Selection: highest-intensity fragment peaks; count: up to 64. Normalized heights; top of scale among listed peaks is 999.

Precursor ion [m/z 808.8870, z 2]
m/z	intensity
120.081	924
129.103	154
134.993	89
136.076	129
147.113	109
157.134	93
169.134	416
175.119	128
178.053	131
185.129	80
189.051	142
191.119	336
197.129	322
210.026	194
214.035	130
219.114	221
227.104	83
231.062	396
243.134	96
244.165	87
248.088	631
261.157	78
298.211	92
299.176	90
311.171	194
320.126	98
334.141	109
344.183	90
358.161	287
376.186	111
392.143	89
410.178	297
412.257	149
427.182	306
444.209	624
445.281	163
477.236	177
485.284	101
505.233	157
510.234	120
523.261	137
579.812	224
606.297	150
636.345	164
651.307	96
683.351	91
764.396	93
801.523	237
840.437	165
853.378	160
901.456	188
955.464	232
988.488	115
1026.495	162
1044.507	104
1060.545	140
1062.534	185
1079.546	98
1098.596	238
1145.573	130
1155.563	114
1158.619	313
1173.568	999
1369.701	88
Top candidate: FADGFLIHSGQPVND (confidence 0.99)
Calculated mass: 1615.7631 Da
Intensity explained: 57%
Backbone bonds with an ion: 10 of 14
Protein: Small ribosomal subunit protein uS3 (RPS3, P05750)
Precursor neutral mass: 1615.759 Da
Order taken from the database: F1-A2, G4-F5, P12-V13, N14-D15
Labelled peaks:
1173.568: b11
120.081: immonium F
248.088: y2
444.209: y4
169.134: int. PV-CO
231.062: y2-NH3
191.119: a2
197.129: int. PV
427.182: y4-NH3
410.178: int. HSGQ
219.114: b2
311.171: int. PVN
901.456: b8
1062.534: y10-NH3
853.378: y8
523.261: b10 2+
1145.573: a11
988.488: b9
1155.563: b11-H2O
334.141: b3
1079.546: y10
320.126: int. DGF
651.307: b6
764.396: b7
1369.701: b13
261.157: int. FL

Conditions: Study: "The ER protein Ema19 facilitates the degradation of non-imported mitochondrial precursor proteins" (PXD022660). The study's record names Chlamydomonas reinhardtii and Saccharomyces cerevisiae. The sample: material: cell lysate; medium: full medium with 2% glucose; extract: GFP-Trap co-immunoprecipitation, on-bead tryptic digest. The peptides come from proteins digested with trypsin. Analysis was carried out on Q Exactive HF. Peaks come from MaxQuant's processed lists, in which most multiply charged fragments are given as 1+.